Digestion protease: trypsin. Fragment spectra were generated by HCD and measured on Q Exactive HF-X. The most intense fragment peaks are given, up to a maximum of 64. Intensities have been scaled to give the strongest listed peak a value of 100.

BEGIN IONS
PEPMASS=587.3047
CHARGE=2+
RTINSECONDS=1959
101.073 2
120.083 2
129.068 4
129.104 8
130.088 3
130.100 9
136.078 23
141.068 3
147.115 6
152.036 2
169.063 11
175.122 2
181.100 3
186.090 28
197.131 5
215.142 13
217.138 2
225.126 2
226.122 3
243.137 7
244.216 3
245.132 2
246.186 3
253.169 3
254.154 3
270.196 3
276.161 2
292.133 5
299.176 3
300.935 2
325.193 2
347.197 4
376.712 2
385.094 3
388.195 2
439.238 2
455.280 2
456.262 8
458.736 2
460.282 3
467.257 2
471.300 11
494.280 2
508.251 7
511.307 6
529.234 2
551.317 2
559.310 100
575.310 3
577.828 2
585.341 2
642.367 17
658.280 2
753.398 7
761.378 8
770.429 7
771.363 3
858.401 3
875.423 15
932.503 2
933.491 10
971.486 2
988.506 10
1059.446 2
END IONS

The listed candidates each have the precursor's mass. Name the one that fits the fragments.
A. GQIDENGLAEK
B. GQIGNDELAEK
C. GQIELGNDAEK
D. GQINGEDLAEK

Option D.

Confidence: 90%
Interpreted peaks: 186.090 b2, 875.423 y8, 169.063 b2-NH3, 988.506 y9, 129.104 y1-H2O, 761.378 y7, 147.115 y1, 347.197 y3, 858.401 y8-NH3, 460.282 y4, 575.310 y5, 130.088 y1-NH3, 299.176 b3, 101.073 immonium Q, 276.161 y2, 971.486 y9-NH3